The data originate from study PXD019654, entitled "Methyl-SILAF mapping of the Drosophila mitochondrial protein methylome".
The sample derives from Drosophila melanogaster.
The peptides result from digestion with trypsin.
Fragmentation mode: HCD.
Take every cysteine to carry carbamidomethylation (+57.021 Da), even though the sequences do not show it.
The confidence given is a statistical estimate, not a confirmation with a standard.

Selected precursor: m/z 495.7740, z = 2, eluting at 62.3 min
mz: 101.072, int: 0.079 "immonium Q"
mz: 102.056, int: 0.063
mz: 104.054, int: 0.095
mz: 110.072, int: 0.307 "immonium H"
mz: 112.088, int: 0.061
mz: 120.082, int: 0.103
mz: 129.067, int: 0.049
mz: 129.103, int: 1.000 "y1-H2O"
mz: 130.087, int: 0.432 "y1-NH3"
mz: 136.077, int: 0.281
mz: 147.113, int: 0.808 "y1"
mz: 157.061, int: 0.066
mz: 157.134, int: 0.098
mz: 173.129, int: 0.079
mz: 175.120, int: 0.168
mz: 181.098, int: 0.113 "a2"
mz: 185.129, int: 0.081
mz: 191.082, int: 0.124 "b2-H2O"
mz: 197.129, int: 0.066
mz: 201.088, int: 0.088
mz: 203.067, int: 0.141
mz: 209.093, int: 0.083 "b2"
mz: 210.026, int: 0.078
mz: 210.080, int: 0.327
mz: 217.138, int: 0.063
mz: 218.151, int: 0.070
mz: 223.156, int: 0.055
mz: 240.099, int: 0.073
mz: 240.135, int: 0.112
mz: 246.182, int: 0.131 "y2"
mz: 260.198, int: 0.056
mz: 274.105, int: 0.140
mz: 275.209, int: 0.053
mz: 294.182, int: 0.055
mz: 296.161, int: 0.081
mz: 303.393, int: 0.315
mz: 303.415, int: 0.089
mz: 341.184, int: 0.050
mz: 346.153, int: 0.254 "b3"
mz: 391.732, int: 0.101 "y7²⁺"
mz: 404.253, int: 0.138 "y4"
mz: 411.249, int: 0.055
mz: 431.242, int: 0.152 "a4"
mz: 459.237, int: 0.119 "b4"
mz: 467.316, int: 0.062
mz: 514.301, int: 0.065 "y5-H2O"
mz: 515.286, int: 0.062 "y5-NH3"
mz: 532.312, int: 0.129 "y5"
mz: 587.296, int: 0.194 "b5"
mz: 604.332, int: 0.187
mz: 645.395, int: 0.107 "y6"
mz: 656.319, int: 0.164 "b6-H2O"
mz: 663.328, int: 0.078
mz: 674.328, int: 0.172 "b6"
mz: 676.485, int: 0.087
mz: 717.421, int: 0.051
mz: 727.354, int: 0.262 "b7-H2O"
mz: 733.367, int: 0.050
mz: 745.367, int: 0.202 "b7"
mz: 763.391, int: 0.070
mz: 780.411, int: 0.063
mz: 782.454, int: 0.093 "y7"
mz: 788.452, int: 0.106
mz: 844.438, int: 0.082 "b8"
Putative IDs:
  (-17.03)-QPHIQSAVK: confident
Mods: cyclisation to pyroglutamate on the N-terminus
Formula: C44H71N13O13
Theoretical neutral mass: 989.5294 Da
Mass error: +4.1 ppm
Explained intensity: 58%
Protein: RE40412p (Dmel\CG3420, Q8SYQ8)
Protein positions: 128-136
Species: Drosophila melanogaster
Neutral mass: 989.533 Da